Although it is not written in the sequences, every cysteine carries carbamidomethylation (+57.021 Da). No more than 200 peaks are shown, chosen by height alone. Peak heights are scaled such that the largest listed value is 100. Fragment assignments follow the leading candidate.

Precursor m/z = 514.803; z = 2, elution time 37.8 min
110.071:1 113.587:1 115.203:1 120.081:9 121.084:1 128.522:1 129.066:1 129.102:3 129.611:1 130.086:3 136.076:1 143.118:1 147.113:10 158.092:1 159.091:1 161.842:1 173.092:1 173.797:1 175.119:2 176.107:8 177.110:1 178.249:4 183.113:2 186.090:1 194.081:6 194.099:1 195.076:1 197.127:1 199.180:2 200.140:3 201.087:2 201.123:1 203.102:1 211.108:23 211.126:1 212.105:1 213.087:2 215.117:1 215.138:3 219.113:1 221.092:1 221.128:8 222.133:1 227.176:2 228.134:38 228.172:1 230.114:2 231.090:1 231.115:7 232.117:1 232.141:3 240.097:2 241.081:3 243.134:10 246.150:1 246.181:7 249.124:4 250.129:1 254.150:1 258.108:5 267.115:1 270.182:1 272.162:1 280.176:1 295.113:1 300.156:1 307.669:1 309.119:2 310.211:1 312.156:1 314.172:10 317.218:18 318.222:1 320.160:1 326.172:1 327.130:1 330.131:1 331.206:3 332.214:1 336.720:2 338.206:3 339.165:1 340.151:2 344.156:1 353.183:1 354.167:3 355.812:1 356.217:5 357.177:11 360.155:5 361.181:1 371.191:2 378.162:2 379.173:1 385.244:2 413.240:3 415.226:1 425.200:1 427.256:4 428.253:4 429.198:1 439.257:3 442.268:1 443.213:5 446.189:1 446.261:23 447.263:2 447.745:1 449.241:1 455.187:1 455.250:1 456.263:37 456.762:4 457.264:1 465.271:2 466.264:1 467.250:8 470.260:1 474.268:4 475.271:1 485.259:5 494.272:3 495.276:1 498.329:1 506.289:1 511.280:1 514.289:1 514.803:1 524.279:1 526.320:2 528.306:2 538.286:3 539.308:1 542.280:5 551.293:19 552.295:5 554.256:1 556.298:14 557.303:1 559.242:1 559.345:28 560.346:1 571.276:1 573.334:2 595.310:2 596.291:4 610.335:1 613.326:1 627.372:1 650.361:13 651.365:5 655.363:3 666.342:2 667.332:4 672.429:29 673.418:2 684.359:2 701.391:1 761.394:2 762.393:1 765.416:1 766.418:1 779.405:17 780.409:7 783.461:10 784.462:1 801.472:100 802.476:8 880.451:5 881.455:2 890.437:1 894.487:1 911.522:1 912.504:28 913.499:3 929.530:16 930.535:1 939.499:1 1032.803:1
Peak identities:
ion	m/z
y1+ +K	147.113
y2+ +V	246.181
y3+ +A	317.218
y4+ +E	446.261
y5+ +I	559.345
y5++	280.176
y6+ +I	672.429
y6++	336.720
y7+ +E	801.472
y8+ +Q	929.530
y8++	465.271
b2+ +VQ	228.134
b3+ +E	357.177
b4+ +I	470.260
y1-H2O+	129.102
y1-NH3+	130.086
y2-H2O+	228.172
y4-H2O+	428.253
y7-H2O+	783.461
y8-H2O+	911.522
y8-NH3+	912.504
y8-H2O++	456.263
b2-NH3+	211.108
b3-H2O+	339.165
b3-NH3+	340.151
b7-H2O+	765.416
a2+	200.140
a4+	442.268
prec-NH3++	506.289
prec++	514.803
EA-CO internal	173.092
II-CO internal	199.180
EA internal	201.087
EI-CO internal	215.138
II internal	227.176
QE-CO internal	230.114
QE-H2O internal	240.097
EI internal	243.134
QE internal	258.108
EAV internal	300.156
IEA internal	314.172
EII-H2O internal	338.206
QEI-H2O internal	353.183
EII internal	356.217
QEI internal	371.191
IEAV internal	413.240
IIEA internal	427.256
EIIE internal	485.259
y3+ isotope	318.222
y4+ isotope	447.263
y8-H2O++ isotope	456.762
y8-H2O++ 2nd isotope	457.264
y5+ isotope	560.346
b7-H2O+ isotope	766.418
y7-H2O+ isotope	784.462
y7+ isotope	802.476
y8-NH3+ isotope	913.499
y8+ isotope	930.535
Leading candidate: VQEIIEAVK
Reliability: 0.99
Lower-ranked matches: none found
Modified residues: none; Molecular formula: C46H81N11O15; Calculated mass: 1027.5914 Da; Cleavages seen: 8 of 8; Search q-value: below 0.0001; Measured neutral mass: 1027.591 Da; Stretches of unproven order: none
Probably mixed in: FTEVGYVGR, charge 2, m/z 514.26; its peaks: y1+ 175.119, y2+ 232.141, b2+ 249.124, y3+ 331.206, y4+ 494.272, y5+ 551.293, y6+ 650.361, y7+ 779.405, y8+ 880.451

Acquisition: The sample was sourced from Moorella thermoacetica ATCC 39073. The sample: strain: ATCC 39073. Proteins were subjected to digestion with trypsin. Acquisition details: instrument Orbitrap Fusion Lumos, fragmentation HCD.